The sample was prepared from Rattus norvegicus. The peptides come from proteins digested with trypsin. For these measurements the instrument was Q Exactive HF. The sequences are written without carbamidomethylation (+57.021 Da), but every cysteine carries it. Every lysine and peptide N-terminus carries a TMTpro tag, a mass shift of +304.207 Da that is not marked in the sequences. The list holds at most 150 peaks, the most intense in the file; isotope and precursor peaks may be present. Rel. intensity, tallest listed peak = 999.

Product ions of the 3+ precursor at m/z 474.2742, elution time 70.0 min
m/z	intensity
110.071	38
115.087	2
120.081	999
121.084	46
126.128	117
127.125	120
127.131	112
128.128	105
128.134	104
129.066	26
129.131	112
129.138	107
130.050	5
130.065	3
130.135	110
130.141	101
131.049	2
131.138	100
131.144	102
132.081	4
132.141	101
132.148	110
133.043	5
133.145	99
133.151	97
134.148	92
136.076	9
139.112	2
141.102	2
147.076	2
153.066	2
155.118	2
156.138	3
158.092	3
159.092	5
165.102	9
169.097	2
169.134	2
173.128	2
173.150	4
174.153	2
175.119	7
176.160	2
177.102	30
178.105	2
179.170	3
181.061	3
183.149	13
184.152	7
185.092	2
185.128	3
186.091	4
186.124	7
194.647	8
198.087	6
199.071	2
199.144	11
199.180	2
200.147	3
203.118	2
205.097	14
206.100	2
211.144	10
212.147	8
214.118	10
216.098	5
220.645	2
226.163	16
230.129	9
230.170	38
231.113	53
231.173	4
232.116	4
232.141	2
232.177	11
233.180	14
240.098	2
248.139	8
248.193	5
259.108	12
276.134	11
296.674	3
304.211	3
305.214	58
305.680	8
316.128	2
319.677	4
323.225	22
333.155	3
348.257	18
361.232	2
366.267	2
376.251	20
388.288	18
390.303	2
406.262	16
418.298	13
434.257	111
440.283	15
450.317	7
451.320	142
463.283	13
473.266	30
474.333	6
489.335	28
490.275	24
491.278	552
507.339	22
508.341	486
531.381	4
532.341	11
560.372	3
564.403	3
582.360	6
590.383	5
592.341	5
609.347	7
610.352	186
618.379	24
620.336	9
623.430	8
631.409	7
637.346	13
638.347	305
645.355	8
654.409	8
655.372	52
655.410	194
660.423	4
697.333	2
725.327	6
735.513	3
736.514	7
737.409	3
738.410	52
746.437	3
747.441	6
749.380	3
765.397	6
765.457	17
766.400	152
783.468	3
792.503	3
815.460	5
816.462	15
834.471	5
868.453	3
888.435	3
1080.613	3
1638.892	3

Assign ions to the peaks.
immonium F 120.081, b2 491.278, y2 508.341, b3 638.347, y3 655.410, a3 610.352, b4 766.400, y1 451.320, reporter ion 127.125, reporter ion 126.128, reporter ion 127.131, reporter ion 129.131, b1 434.257, reporter ion 132.148, reporter ion 130.135, reporter ion 129.138, reporter ion 128.128, reporter ion 128.134, reporter ion 131.144, reporter ion 132.141, reporter ion 130.141, reporter ion 131.138, reporter ion 133.145, reporter ion 133.151, reporter ion 134.148, cleaved tag 305.214, a4 738.410, immonium F iso1 121.084, int. GF-CO 177.102, y4-H2O 765.457, y1++ 226.163, a1 406.262, int. GF 205.097, a2 463.283, int. FQ 276.134, b3-H2O 620.336, int. FQ-CO 248.139, b4-NH3 749.380, int. GFQ 333.155, y4 783.468, int. GF iso1 206.100, int. GF-CO iso1 178.105

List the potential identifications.
EGFQFGK, 99%

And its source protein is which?
E3 SUMO-protein ligase RanBP2 (Ranbp2, A0A8I5YC36), residues 1833 to 1839.